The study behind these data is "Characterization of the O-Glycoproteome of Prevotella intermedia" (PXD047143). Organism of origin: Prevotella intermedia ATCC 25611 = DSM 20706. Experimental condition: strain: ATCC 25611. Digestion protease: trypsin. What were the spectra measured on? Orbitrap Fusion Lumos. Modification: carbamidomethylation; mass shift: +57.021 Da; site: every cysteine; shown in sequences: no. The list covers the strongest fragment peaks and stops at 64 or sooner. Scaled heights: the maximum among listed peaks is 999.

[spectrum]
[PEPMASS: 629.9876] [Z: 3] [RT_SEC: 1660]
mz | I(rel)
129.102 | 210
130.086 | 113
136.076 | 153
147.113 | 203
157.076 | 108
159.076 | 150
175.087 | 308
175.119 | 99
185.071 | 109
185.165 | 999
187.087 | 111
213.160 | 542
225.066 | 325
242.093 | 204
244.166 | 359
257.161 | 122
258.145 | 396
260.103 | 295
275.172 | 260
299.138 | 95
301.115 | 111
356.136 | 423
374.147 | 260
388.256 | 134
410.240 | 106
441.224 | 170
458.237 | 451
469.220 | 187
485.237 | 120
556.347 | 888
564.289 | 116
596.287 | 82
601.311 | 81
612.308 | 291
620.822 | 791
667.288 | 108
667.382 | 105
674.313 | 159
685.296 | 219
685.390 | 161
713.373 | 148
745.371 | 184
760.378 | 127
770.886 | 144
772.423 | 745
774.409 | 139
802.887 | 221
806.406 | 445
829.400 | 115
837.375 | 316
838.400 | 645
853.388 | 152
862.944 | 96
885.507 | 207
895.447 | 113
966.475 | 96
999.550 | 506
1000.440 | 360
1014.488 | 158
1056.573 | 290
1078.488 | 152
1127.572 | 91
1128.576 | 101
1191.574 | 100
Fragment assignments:
147.113	y1 +K
244.166	y2 +P
713.373	y6
1078.488	y9 +M(ox)MS
1191.574	y10 +I
596.287	y10++
745.371	y14++
802.887	y15++ +D
838.400	y16++ +A
213.160	b2 +VL
129.102	y1-H2O
130.086	y1-NH3
1014.488	y9-CH4SO
1127.572	y10-CH4SO
564.289	y10-CH4SO++
770.886	y15-CH4SO++
806.406	y16-CH4SO++
829.400	y16-H2O++
185.165	a2
301.115	ADGG internal
356.136	MSH internal
1128.576	y10-CH4SO M+1
Peptide call: VLADGGALIM(ox)MSHM(ox)GKPK, probability 0.45; else VLADGGALIMM(ox)SHM(ox)GKPK, probability 0.35
Protein match: Phosphoglycerate kinase (pgk, A0A2D3L615)
Protein positions: 45-62
Observed mass: 1886.941 Da
Probably co-isolated: TGVYYTDPADR (2+), giving b2 159.076, y1 175.119, b3 258.145, y4 458.237, y6 674.313, y7 837.375, y8 1000.440